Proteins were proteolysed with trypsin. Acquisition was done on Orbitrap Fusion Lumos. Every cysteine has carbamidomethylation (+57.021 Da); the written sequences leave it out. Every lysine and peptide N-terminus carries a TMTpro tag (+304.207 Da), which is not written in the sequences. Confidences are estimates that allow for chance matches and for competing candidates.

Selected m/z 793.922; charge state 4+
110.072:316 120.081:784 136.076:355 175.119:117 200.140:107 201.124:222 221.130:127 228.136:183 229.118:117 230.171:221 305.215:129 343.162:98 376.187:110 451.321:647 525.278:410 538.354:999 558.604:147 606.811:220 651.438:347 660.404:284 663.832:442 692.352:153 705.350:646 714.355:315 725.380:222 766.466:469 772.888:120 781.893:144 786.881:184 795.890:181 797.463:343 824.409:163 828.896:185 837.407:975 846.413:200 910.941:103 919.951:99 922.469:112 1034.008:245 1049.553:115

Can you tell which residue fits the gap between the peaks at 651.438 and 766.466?
Here the gap is 115.028, a match for aspartate (D) with its residue mass of 115.027.

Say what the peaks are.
{"451.32": "y1 +K", "538.35": "y2 +S", "651.44": "y3 +L", "766.47": "y4 +D", "660.40": "b3 +NLQ", "797.46": "b4 +H", "1049.55": "b6 +HD", "525.28": "b6^2+", "606.81": "b7^2+ +Y", "663.83": "b8^2+ +N", "714.36": "b9^2+ +T", "795.89": "b10^2+ +Y", "846.41": "b11^2+ +T", "919.95": "b12^2+ +F", "1034.01": "b14^2+ +LD", "705.35": "b9-H2O^2+", "786.88": "b10-H2O^2+", "837.41": "b11-H2O^2+", "910.94": "b12-H2O^2+", "200.14": "int(LN-CO)", "201.12": "int(LS)", "228.14": "int(LN)", "229.12": "int(LD)", "343.16": "int(DLN)", "376.19": "int(FLD)", "110.07": "imm(H)", "120.08": "imm(F)", "136.08": "imm(Y)", "305.22": "whole tag"}

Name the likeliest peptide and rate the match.
NLQHHDYNTYTFLDLNLDLSK 0.99

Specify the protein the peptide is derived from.
NADH dehydrogenase [ubiquinone] flavoprotein 3, mitochondrial (Ndufv3, Q8BK30), residues 69 to 89.